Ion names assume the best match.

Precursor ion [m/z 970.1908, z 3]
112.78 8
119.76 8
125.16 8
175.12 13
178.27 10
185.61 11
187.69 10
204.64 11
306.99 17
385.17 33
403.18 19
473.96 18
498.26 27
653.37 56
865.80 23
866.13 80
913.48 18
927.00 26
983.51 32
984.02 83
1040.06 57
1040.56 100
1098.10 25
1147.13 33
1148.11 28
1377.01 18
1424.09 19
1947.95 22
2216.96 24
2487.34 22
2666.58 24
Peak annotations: 1040.56: b10-NH3 | 1040.06: y18^2 | 653.37: y5 | 1147.13: y20^2 | 983.51: y17^2 | 403.18: int DSVT | 175.12: y1
Rank 1: VSKDSVTILNSGEDKIEDILVLHLDR (confidence 0.60)
Observed mass: 2907.551 Da

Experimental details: The material is from Homo sapiens. Fragmentation by HCD.